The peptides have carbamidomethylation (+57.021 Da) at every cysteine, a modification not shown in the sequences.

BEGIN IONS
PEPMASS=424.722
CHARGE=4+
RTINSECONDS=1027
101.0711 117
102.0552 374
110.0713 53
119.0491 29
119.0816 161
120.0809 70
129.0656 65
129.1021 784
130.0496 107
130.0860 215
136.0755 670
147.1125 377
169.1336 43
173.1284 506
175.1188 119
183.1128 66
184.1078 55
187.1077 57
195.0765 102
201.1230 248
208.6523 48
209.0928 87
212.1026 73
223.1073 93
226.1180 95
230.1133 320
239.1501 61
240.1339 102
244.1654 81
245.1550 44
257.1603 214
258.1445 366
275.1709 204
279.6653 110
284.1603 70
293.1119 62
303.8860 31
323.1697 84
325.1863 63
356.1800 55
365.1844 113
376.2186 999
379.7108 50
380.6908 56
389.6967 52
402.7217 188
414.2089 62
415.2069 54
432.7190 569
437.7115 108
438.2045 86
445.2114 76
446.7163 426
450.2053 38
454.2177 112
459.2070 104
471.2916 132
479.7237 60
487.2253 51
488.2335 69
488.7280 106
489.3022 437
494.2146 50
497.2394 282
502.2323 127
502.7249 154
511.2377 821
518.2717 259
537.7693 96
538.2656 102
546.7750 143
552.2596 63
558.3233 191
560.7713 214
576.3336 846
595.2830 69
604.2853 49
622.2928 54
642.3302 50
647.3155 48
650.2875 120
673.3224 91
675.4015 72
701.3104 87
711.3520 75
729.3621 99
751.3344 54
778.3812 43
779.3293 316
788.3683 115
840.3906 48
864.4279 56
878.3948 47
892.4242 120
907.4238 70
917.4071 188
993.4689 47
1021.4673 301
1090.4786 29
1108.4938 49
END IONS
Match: NKNRESYEVSLTQK
Chance of being right: 99%
Theoretical neutral mass: 1694.8588 Da | Backbone bonds with an ion: 9 of 13 | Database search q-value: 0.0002 | Source protein: OCIA domain-containing protein 1 (OCIAD1, Q9NX40) | Residues: 204-217 | Neutral mass: 1694.859 Da | Residues the ladder does not order: N1-E5
Annotation: 376.2186 -> y3; 576.3336 -> y5; 511.2377 -> b8++; 129.1021 -> y1-H2O; 136.0755 -> immonium Y; 173.1284 -> int(SL-CO); 489.3022 -> y4; 446.7163 -> b7++; 147.1125 -> y1; 102.0552 -> immonium E; 258.1445 -> y2-NH3; 230.1133 -> int(TQ); 1021.4673 -> b8; 201.1230 -> int(SL); 130.0860 -> y1-NH3; 560.7713 -> b9++; 257.1603 -> y2-H2O; 275.1709 -> y2; 558.3233 -> y5-H2O; 402.7217 -> y7++; 502.7249 -> b8-NH3++; 471.2916 -> y4-H2O; 502.2323 -> b8-H2O++; 892.4242 -> b7; 101.0711 -> immonium Q; 365.1844 -> b6++; 279.6653 -> y5-H2O++; 437.7115 -> b7-H2O++; 729.3621 -> b6; 226.1180 -> b2-NH3; 438.2045 -> b7-NH3++; 711.3520 -> b12++; 212.1026 -> int(TQ-H2O); 675.4015 -> y6; 595.2830 -> b10-H2O++; 183.1128 -> int(SL-H2O); 552.2596 -> b9-NH3++; 293.1119 -> int(YE); 187.1077 -> int(VS); 864.4279 -> a7; 356.1800 -> b6-H2O++; 487.2253 -> int(NRES); 642.3302 -> b5; 604.2853 -> b10++; 993.4689 -> a8; 245.1550 -> y4++

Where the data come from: The sample was sourced from Homo sapiens. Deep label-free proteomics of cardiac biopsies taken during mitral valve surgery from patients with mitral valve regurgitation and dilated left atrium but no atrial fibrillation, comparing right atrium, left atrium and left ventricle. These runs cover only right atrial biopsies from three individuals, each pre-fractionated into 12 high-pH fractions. Sample conditions: material: right atrium biopsy; clinical group: mitral valve regurgitation; fraction: 1. The proteins were cleaved with trypsin. Run on Q Exactive, fragmented with HCD.